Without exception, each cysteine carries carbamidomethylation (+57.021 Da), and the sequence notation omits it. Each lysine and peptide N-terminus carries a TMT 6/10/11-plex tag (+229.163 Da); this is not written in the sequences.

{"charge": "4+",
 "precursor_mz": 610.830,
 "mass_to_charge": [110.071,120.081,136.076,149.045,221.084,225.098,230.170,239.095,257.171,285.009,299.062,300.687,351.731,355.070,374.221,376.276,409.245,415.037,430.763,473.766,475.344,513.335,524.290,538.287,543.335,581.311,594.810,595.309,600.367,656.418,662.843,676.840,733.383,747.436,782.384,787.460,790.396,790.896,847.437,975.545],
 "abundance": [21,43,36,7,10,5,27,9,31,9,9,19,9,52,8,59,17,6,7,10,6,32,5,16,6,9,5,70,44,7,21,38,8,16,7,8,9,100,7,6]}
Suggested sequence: KDDEENYLDLFSHK
Posterior probability: 99%
PTMs: only the fixed ones | Calculated monoisotopic mass: 2439.2890 Da | Protein: KH domain-containing, RNA-binding, signal transduction-associated protein 1 (Khdrbs1, Q91V33) | Taxon: Rattus norvegicus | Precursor neutral mass: 2439.291 Da | Order not shown by the fragments: K1-D2
Matched peaks: [(110.071, "immonium H"), (120.081, "immonium F"), (136.076, "immonium Y"), (225.098, "int. SH"), (230.170, "intact tag"), (257.171, "y2++"), (300.687, "y3++"), (351.731, "b2++"), (374.221, "y4++"), (376.276, "y1"), (409.245, "b3++"), (430.763, "y5++"), (473.766, "b4++"), (513.335, "y2"), (538.287, "b5++"), (595.309, "b6++"), (600.367, "y3"), (676.840, "b7++"), (733.383, "b8++"), (747.436, "y4"), (782.384, "b9-NH3++"), (790.896, "b9++"), (847.437, "b10++"), (975.545, "y6")]

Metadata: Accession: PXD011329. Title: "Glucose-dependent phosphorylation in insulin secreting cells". The sample analysed here came from Rattus norvegicus. RIPA lysis, TCEP reduction, iodoacetamide alkylation, methanol/chloroform precipitation, trypsin/LysC digestion, TMT10plex labelling and pooling, TiO2 phosphopeptide enrichment; nano RP-LC MS/MS on an LTQ Orbitrap Elite with C18 PepMap columns. Sample conditions: strain: INS-1E; material: cell lysate; medium: Krebs-Ringer bicarbonate HEPES buffer; multiplexed conditions: high glucose 16.7 mM and low glucose 2.5 mM at 5, 30 and 60 min. For digestion, trypsin was used. Measurements were performed with LTQ Orbitrap Elite as the instrument.